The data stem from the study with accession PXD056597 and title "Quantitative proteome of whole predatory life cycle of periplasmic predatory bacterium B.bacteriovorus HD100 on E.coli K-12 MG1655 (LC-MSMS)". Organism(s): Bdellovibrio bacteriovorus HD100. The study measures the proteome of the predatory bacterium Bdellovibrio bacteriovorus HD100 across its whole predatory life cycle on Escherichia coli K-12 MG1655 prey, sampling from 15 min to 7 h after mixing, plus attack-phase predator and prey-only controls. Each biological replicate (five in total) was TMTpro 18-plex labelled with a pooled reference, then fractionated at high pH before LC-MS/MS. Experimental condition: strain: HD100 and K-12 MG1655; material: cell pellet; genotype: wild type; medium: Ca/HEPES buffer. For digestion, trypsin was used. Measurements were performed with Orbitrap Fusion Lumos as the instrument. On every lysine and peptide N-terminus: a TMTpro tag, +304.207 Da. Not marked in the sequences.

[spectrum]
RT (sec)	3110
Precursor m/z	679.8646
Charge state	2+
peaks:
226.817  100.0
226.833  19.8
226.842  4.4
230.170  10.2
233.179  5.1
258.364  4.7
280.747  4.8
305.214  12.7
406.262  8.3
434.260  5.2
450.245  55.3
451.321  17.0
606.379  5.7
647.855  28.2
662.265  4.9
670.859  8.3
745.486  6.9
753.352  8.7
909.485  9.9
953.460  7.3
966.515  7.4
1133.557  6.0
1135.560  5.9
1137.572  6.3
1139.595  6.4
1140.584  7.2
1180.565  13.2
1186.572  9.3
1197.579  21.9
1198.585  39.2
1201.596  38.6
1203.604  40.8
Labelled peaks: 450.245 -> y4, 753.352 -> y7, 953.460 -> y9, 406.262 -> b1, 606.379 -> b3, 909.485 -> b6, 966.515 -> b7, 670.859 -> p-H2O++, 305.214 -> whole tag
Plausible peptides:
#1 TSLSTDGFAR (90%)
Mods: only the fixed ones
Formula: C52[13C]7H96N14[15N]2O20
Calculated monoisotopic mass: 1357.7162 Da
Matched intensity: 23%
Source protein: VWFA domain-containing protein (Bd1483, Q6MMY6)
Location: 240-249
Order not fixed by the main ion series: S2-L3, S4-D6, F8-R10